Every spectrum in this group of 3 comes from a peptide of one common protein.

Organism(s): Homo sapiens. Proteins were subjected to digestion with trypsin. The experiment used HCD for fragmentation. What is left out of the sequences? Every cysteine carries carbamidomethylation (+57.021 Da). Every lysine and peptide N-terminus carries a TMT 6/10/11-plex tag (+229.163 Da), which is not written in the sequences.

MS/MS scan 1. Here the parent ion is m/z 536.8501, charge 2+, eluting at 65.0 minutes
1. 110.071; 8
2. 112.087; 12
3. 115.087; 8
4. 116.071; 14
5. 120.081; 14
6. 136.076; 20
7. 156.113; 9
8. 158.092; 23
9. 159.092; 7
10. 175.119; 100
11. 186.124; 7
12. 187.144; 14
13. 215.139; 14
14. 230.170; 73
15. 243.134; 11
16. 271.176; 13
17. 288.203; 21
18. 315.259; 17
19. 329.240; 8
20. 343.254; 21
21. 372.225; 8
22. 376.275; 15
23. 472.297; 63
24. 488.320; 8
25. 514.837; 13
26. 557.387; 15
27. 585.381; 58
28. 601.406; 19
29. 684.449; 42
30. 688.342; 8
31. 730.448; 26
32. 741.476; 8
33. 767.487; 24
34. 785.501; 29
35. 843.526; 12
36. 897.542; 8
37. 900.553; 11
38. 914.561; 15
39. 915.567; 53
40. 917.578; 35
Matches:
1. IEIVTLR: very high
Peaks accounted for: immonium R-17 112.087; y1-17 158.092; y1 175.119; internal TL-28 187.144; internal TL 215.139; intact tag 230.170; internal EI 243.134; y2-17 271.176; y2 288.203; a1 315.259; b1 343.254; y3-17 372.225; b2 472.297; y4 488.320; a3 557.387; b3 585.381; y5 601.406; b4 684.449; y6 730.448; b5-18 767.487; b5 785.501

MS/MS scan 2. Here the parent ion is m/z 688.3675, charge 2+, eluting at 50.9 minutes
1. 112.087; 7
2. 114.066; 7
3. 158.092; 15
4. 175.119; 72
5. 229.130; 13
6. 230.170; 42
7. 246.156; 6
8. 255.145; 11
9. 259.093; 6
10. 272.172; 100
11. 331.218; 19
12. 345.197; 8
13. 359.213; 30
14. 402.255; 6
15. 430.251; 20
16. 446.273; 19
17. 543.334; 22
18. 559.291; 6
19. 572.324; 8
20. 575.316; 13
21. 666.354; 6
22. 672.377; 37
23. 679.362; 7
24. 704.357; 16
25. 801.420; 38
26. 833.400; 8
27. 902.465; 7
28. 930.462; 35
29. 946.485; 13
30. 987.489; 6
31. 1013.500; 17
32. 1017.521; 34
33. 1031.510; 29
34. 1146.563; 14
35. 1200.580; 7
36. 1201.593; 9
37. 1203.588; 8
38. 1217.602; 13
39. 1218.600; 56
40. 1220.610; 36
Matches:
1. EALEEETVAR: very high
Peaks accounted for: immonium R-17 112.087; y1-17 158.092; y1 175.119; y2-17 229.130; intact tag 230.170; y2 246.156; internal EE 259.093; a1 331.218; b1 359.213; a2 402.255; b2 430.251; y4 446.273; b3 543.334; y5 575.316; b4 672.377; precursor-18^2 679.362; y6 704.357; b5 801.420; y7 833.400; a6 902.465; b6 930.462; y8 946.485; b7-18 1013.500; y9 1017.521; b7 1031.510

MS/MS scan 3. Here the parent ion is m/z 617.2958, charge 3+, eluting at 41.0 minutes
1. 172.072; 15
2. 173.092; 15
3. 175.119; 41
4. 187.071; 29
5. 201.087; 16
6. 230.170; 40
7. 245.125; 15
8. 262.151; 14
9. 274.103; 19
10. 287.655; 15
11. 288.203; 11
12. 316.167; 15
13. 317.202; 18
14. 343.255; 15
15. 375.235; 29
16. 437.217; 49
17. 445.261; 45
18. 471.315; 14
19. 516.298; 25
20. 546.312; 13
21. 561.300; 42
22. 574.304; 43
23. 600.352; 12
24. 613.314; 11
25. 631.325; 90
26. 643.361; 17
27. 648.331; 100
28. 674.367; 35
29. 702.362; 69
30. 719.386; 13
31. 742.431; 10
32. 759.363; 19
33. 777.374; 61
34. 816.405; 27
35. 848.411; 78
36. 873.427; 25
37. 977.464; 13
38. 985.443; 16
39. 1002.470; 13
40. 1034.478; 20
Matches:
1. SQEGANGEAESGELSR: very high
Peaks accounted for: internal NG 172.072; internal EA-28 173.092; y1 175.119; internal EG 187.071; internal EA 201.087; intact tag 230.170; y2-17 245.125; y2 262.151; internal ESG 274.103; b1 317.202; y3 375.235; b2 445.261; a3 546.312; y5 561.300; b3 574.304; b4-18 613.314; b4 631.325; y6 648.331; a5 674.367; b5 702.362; y7-18 759.363; y7 777.374; b6 816.405; y8 848.411; b7 873.427; b8-17 985.443; b8 1002.470; y10 1034.478

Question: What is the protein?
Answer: Rab GTPase-binding effector protein 2 (RABEP2, Q9H5N1).

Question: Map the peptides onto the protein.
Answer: SQEGANGEAESGELSR (27-42), IEIVTLR (444-450), EALEEETVAR (451-460).

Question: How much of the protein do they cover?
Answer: The sequence coverage is 33 of 569 residues, equal to 6%.